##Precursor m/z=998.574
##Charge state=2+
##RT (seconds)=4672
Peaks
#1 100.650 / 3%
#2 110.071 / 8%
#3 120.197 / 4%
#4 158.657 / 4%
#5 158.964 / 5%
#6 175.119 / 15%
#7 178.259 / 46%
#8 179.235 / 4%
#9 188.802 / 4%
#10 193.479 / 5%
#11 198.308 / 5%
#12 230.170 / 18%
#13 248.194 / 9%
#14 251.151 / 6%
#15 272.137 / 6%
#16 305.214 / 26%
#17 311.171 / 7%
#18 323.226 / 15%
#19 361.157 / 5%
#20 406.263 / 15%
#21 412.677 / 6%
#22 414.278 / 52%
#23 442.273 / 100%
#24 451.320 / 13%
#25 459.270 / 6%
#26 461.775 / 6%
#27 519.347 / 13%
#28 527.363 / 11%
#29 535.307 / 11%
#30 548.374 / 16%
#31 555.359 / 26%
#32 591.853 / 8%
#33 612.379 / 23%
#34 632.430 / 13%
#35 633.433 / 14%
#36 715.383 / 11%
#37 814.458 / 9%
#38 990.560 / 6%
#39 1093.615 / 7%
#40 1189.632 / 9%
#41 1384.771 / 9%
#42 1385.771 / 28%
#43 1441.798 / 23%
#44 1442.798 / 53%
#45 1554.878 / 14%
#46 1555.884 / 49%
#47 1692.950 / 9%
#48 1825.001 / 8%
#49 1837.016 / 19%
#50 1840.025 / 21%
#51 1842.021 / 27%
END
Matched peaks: 110.071 (imm(H)), 175.119 (y(1)), 272.137 (y(2)-17), 305.214 (intact tag), 311.171 (int(PVN)), 414.278 (a(1)), 442.273 (b(1)), 459.270 (y(4)), 527.363 (a(2)), 555.359 (b(2)), 591.853 (b(8)^2+), 612.379 (b(3)), 715.383 (y(7)), 814.458 (y(8)), 1384.771 (y(13)), 1441.798 (y(14)), 1554.878 (y(15))
Ranking:
1) [+304.2071]-HLGPVNFLVNAAGINR	90%
Calculated monoisotopic mass: 1995.1339 Da | Backbone bonds with an ion: 7 of 15 | From protein: 3-oxoacyl-[acyl-carrier-protein] reductase (Cbr4, Q91VT4) | Precursor neutral mass: 1995.133 Da | Stretches of unproven order: P4-L8, N10-A12, G13-N15

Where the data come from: Source species: Mus musculus. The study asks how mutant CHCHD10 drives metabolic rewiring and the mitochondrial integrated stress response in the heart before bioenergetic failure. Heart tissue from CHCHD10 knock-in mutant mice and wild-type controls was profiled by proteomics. The sample: material: heart. Protease: trypsin. The peptide ions were fragmented by HCD; the mass spectrometer was Orbitrap Fusion Lumos.